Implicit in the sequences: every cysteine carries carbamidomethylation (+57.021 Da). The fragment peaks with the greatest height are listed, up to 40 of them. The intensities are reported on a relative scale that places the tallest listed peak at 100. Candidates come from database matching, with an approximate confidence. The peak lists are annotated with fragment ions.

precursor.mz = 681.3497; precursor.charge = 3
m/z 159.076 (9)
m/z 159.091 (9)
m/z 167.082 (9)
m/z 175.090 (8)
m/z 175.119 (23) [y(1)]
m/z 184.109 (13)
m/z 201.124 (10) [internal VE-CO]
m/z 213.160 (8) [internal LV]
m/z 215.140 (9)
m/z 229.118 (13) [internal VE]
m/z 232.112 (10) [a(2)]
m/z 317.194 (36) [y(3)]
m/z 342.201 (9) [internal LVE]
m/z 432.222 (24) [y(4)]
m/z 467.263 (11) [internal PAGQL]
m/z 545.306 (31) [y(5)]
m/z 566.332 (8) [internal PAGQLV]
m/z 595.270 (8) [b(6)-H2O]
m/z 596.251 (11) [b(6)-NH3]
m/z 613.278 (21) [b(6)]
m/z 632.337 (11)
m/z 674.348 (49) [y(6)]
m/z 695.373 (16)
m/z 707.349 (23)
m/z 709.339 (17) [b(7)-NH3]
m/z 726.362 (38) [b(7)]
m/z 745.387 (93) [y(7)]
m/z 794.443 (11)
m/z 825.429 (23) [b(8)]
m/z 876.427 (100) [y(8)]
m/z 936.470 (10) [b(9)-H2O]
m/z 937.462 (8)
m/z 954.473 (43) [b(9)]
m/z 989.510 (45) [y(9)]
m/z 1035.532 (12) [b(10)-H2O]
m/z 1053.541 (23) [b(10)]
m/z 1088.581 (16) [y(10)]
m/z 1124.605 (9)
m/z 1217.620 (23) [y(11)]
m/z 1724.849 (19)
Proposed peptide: QMPAGQLVEVLMAELDAAR
Match confidence: very high
Other contenders: none close
Monoisotopic mass: 2041.0336 Da
Matched intensity: 82%
Cleavages seen: 12 of 18
Source protein: Propionate 3-nitronate monooxygenase (SRIMR7_27410, A0ABY3Z6D8)
Order taken from the database: Q1-Q6

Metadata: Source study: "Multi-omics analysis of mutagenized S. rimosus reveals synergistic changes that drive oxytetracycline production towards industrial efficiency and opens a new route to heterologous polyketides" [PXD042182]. The origin of the sample is Streptomyces rimosus subsp. rimosus. Sample conditions: material: cells. Digestion of the proteins employed trypsin. Instrument | Q Exactive HF. Fragments with a clear isotope pattern were recalculated as singly charged ions.